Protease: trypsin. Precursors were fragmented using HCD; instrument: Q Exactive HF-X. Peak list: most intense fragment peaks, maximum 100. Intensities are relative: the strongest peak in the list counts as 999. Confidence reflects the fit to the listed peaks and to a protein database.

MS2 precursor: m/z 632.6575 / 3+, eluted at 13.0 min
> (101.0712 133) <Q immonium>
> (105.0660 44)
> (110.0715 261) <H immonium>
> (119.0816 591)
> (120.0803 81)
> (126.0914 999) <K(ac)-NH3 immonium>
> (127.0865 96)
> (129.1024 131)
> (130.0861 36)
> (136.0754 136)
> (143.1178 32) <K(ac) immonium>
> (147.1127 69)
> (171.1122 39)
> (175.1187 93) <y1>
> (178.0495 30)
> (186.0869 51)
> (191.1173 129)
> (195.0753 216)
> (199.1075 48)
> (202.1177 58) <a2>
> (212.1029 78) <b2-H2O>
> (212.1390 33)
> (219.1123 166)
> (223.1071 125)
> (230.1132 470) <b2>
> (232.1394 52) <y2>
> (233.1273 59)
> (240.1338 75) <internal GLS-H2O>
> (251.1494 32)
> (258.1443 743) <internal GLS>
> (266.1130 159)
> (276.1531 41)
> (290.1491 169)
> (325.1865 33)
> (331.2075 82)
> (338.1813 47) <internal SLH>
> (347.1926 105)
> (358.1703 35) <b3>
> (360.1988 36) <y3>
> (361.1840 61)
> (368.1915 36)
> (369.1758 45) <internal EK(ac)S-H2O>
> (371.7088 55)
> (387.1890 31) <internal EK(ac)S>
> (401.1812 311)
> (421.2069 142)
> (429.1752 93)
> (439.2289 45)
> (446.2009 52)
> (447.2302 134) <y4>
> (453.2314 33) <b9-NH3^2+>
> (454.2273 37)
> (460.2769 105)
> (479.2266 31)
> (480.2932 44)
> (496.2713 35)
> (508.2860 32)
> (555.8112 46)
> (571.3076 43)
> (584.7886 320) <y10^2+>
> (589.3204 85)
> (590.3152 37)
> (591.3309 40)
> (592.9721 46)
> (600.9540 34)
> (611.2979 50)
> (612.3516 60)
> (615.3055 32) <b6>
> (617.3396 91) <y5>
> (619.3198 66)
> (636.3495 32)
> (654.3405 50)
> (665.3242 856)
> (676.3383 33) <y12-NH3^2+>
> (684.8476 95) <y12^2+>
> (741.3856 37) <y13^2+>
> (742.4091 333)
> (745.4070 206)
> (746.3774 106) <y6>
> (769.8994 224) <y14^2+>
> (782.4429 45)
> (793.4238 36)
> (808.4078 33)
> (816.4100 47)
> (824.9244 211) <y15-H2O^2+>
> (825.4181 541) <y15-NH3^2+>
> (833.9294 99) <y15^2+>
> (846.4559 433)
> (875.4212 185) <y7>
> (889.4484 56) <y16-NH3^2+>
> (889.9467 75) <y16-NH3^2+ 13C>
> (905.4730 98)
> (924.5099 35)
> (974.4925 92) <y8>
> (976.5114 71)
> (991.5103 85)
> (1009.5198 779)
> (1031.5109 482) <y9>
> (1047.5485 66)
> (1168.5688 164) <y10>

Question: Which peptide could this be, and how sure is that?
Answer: TQQGLSLHGVEEK(ac)SQGR
Confidence: 99%
Lower-ranked matches: none close

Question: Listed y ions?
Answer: y1, y2, y3, y4, y5, y6, y7, y8, y9, y10, y12, y13, y14 and y15.